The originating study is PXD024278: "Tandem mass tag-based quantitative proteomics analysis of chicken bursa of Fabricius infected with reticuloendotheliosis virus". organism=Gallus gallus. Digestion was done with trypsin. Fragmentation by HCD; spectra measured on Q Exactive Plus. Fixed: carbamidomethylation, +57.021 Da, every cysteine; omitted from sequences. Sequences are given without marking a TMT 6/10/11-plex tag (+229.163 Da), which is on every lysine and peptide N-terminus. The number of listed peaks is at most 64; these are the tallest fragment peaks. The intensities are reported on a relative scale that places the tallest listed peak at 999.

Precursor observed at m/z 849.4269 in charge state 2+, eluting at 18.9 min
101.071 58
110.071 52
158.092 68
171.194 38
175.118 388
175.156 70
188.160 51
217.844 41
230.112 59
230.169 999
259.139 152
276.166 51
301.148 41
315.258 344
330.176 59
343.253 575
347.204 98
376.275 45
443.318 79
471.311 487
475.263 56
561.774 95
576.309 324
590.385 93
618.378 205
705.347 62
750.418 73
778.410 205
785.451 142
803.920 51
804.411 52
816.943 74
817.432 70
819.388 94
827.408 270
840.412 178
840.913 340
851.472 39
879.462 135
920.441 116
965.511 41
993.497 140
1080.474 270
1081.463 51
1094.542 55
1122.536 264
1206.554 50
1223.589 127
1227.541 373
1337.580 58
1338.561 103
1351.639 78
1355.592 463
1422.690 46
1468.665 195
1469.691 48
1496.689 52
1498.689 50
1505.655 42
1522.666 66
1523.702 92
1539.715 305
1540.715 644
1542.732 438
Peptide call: LQFCTNETQATR
Assignment confidence: 99%
Mods: only the fixed ones
Calculated mass: 1696.8406 Da
Mass error: -0.8 ppm
Bonds covered: 11 of 11
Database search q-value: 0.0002
Organism: Gallus gallus
Measured neutral mass: 1696.839 Da
Residues the ladder does not order: none
Annotated peaks: 175.118 [y1], 276.166 [y2], 347.204 [y3], 475.263 [y4], 576.309 [y5], 705.347 [y6], 819.388 [y7], 920.441 [y8], 1080.474 [y9], 1227.541 [y10], 1355.592 [y11], 343.253 [b1], 471.311 [b2], 618.378 [b3], 778.410 [b4], 879.462 [b5], 993.497 [b6], 1122.536 [b7], 1223.589 [b8], 1351.639 [b9], 1422.690 [b10], 158.092 [y1-NH3], 259.139 [y2-NH3], 330.176 [y3-NH3], 1337.580 [y11-H2O], 1338.561 [y11-NH3], 1206.554 [b8-NH3], 315.258 [a1], 443.318 [a2], 590.385 [a3], 750.418 [a4], 965.511 [a6], 1094.542 [a7], 840.412 [parent-H2O(2+)], 840.913 [parent-NH3(2+)], 230.112 [int(TQ)], 301.148 [int(TQA)], 101.071 [imm Q], 230.169 [whole tag]